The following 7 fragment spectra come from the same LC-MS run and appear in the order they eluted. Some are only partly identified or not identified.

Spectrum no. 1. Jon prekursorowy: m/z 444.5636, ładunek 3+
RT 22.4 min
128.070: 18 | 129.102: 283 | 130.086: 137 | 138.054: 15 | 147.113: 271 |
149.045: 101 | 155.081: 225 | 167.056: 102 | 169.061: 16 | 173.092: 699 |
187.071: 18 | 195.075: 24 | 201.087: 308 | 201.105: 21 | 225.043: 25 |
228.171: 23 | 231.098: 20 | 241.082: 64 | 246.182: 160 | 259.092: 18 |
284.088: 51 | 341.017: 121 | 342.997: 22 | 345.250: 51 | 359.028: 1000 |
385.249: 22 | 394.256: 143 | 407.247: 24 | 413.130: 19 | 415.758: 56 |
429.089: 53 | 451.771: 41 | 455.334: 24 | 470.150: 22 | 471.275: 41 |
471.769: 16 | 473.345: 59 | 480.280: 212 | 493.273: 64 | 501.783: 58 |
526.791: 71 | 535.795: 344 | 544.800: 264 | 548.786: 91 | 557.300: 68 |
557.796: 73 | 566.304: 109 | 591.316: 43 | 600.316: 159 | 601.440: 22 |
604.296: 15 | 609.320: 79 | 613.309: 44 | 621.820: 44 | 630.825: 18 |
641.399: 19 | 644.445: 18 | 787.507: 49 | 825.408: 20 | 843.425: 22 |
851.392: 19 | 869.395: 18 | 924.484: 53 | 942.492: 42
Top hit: unassigned

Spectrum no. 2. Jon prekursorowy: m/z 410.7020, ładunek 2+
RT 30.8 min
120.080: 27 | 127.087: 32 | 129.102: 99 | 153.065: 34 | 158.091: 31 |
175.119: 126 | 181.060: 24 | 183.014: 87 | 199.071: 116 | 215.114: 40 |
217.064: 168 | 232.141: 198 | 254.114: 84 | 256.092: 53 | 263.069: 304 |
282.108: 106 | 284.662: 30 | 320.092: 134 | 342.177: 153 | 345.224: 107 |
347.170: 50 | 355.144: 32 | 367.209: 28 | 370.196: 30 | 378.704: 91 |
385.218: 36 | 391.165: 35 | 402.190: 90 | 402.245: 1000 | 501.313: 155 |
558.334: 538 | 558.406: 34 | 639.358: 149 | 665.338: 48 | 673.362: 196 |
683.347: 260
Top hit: M(ox)DGVGIGR (99%)
Modifications: oxidation on M1; Theoretical neutral mass: 819.3909 Da; Explained intensity: 68%
Assignments: 158.09 is y1-17 | 175.12 is y1 | 199.07 is b2-64 | 215.11 is y2-17 | 232.14 is y2 | 256.09 is b3-64 | 263.07 is b2 | 320.09 is b3 | 345.22 is y3 | 378.70 is p-64^2 | 385.22 is y4-17 | 402.19 is p-17^2 | 402.25 is y4 | 501.31 is y5 | 558.33 is y6 | 673.36 is y7

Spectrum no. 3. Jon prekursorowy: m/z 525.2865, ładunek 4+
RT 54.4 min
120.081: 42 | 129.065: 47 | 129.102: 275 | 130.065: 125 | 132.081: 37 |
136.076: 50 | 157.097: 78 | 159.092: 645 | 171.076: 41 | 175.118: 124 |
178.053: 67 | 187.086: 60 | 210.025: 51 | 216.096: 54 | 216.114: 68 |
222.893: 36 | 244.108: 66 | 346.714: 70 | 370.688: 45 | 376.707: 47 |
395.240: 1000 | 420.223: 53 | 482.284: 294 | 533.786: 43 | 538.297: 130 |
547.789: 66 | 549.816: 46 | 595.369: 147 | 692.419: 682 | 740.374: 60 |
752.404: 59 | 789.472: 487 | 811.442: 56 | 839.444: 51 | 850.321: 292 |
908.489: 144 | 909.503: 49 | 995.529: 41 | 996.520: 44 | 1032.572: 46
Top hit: GASPPRSSQVVGWPPIGLHR (90%)
Modifications: none; Theoretical neutral mass: 2097.1232 Da; Explained intensity: 73%
Assignments: 129.07 is b2 | 129.10 is internal-VG-28 | 157.10 is internal-VG | 159.09 is imm. W | 175.12 is y1 | 216.10 is b3 | 216.11 is internal-GW-28 | 244.11 is internal-GW | 346.71 is y6^2 | 370.69 is b8^2 | 395.24 is y7^2 | 482.28 is y4 | 533.79 is b11^2 | 595.37 is y5 | 692.42 is y6 | 740.37 is b8 | 789.47 is y7 | 1032.57 is y9

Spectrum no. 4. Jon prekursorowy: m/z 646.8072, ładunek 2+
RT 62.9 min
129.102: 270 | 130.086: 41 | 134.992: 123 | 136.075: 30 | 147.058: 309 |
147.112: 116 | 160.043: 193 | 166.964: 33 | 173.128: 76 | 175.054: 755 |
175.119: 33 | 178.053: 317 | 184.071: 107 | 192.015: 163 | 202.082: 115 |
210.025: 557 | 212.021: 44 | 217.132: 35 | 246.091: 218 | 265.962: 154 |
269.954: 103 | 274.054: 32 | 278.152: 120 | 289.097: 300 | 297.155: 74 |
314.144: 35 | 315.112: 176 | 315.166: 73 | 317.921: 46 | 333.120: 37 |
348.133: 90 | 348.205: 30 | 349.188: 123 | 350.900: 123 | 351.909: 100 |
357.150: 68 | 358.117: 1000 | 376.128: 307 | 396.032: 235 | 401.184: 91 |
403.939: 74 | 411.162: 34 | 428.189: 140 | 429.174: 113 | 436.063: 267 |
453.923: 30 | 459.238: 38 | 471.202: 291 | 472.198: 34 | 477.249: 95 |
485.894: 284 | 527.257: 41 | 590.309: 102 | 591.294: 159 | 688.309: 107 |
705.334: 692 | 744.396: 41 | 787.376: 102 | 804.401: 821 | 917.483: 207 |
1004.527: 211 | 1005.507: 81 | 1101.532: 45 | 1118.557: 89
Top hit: (carb)-MNSLVNNQAMK (90%)
Modifications: carbamylation on the N-terminus; Theoretical neutral mass: 1291.6013 Da; Explained intensity: 63%
Assignments: 129.10 is y1-18 | 130.09 is y1-17 | 147.06 is a1 | 147.11 is y1 | 175.05 is b1 | 184.07 is internal-NS-18 | 202.08 is internal-NS | 278.15 is y2 | 289.10 is b2 | 297.16 is internal-NSL-18 | 314.14 is internal-NQA | 315.17 is internal-NSL | 348.13 is a3 | 349.19 is y3 | 357.15 is internal-NNQ | 358.12 is b3-18 | 376.13 is b3 | 428.19 is internal-NNQA | 459.24 is y8^2 | 471.20 is b4-18 | 477.25 is y4 | 591.29 is y5 | 688.31 is y6-17 | 705.33 is y6 | 787.38 is y7-17 | 804.40 is y7 | 917.48 is y8 | 1004.53 is y9 | 1101.53 is y10-17 | 1118.56 is y10

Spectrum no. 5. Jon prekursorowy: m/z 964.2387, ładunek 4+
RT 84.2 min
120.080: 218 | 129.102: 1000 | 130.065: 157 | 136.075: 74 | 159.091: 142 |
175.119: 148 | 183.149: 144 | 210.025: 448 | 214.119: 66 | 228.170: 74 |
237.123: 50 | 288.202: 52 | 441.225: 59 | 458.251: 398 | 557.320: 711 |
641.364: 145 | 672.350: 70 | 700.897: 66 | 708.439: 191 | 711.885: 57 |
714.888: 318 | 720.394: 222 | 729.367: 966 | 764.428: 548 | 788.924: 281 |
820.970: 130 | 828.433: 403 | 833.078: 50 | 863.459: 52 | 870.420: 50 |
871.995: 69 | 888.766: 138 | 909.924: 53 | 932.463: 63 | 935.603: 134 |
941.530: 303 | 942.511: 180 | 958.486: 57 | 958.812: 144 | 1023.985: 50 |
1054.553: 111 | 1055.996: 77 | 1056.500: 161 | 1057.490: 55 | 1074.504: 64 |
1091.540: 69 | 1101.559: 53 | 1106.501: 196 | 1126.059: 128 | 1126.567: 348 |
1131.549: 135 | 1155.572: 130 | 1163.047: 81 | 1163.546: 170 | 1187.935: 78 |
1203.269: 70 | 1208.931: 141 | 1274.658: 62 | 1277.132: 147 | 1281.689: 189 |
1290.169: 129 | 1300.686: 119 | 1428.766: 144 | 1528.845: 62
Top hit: VKPLRLLDGSSDFVLTYEDKEGDWM(ox)LVGDVPWR at M+2 (98%)
Modifications: oxidation on M25; Theoretical neutral mass: 3850.9240 Da; Explained intensity: 56%
Assignments: 120.08 is imm. F | 136.08 is imm. Y | 159.09 is imm. W | 175.12 is y1 | 228.17 is b2 | 441.23 is y3-17 | 458.25 is y3 | 557.32 is y4 | 641.36 is b12^2 | 672.35 is y5 | 708.44 is internal-PLRLLD | 714.89 is b13^2 | 729.37 is y6 | 764.43 is b14^2 | 820.97 is b15^2 | 828.43 is y7 | 909.92 is y15^2 | 935.60 is b8 | 941.53 is y8 | 1023.99 is y17-64^2 | 1056.00 is y17^2 | 1056.50 is y17^2 13C | 1074.50 is y18-64^2 | 1106.50 is y18^2 | 1163.05 is y19^2 | 1163.55 is y19^2 13C | 1208.93 is y31^3 | 1274.66 is y10 | 1277.13 is y21-18^2 | 1428.77 is b13

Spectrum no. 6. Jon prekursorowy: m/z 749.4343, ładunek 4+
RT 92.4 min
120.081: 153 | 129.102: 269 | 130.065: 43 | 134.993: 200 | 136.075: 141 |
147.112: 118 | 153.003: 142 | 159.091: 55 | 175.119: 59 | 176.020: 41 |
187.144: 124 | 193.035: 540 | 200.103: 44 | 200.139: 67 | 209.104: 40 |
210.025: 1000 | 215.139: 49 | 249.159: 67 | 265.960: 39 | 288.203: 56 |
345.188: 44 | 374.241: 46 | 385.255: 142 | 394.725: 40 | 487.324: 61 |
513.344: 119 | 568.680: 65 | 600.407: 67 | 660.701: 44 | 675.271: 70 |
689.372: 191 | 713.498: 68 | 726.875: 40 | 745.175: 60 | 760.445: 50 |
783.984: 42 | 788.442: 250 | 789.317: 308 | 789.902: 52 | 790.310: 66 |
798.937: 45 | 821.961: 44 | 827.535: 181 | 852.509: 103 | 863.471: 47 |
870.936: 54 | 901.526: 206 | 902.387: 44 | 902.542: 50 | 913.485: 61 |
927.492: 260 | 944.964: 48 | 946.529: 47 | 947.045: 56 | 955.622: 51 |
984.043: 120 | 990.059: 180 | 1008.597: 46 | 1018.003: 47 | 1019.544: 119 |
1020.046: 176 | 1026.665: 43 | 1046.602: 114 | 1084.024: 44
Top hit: RLFASNVLISGMHGLGAEIAKNLILAGVK at M+2 (99%)
Modifications: none; Theoretical neutral mass: 2991.7056 Da; Explained intensity: 42%
Assignments: 120.08 is imm. F | 129.10 is y1-18 | 147.11 is y1 | 345.19 is b6^2 | 374.24 is y4 | 394.73 is b7^2 | 487.32 is y5 | 568.68 is y17^3 | 600.41 is y6 | 689.37 is b6 | 713.50 is y7 | 760.45 is a7 | 783.98 is y16^2 | 788.44 is b7 | 798.94 is b15^2 | 827.54 is y8 | 852.51 is y17^2 | 901.53 is b8 | 927.49 is b18^2 | 955.62 is y9 | 984.04 is b19^2 | 990.06 is y20^2 | 1019.54 is b20^2 | 1020.05 is b20^2 13C | 1026.67 is y10 | 1046.60 is y21^2

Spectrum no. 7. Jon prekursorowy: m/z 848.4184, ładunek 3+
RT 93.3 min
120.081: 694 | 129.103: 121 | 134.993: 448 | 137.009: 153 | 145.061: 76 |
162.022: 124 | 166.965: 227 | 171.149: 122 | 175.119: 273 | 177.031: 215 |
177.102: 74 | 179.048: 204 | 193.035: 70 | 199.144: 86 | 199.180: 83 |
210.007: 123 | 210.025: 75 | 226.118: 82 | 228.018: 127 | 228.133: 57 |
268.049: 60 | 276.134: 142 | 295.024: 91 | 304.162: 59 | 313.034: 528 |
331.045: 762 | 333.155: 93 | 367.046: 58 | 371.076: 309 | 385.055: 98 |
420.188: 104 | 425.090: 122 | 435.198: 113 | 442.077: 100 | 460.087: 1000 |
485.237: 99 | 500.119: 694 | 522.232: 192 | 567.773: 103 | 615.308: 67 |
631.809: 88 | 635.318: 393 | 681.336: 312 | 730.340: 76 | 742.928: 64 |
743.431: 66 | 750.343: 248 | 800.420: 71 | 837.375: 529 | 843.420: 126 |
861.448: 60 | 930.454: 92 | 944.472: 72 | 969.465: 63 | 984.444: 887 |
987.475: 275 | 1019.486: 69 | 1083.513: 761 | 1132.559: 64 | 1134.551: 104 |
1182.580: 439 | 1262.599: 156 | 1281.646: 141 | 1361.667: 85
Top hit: (carb)-SLNKEDLSGFQVVVFSDISMER (85%)
Modifications: carbamylation on the N-terminus; Theoretical neutral mass: 2542.2374 Da; Explained intensity: 53%
Assignments: 120.08 is imm. F | 145.06 is internal-SG | 171.15 is internal-VV-28 | 175.12 is y1 | 199.14 is internal-VV | 226.12 is b2-18 | 228.13 is internal-LN | 276.13 is internal-FQ | 304.16 is y2 | 333.16 is internal-GFQ | 420.19 is internal-SGFQ | 435.20 is y3 | 485.24 is b9-18^2 | 522.23 is y4 | 567.77 is b10^2 | 615.31 is b5 | 631.81 is b11^2 | 635.32 is y5 | 681.34 is b12^2 | 730.34 is b6 | 750.34 is y6 | 837.38 is y7 | 843.42 is b7 | 930.45 is b8 | 969.47 is b9-18 | 984.44 is y8 | 987.48 is b9 | 1083.51 is y9 | 1134.55 is b10 | 1182.58 is y10 | 1262.60 is b11 | 1281.65 is y11 | 1361.67 is b12

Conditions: The analysed material came from Arabidopsis thaliana. Digestion of the proteins employed trypsin. Mass spectrometer used: Q Exactive Plus.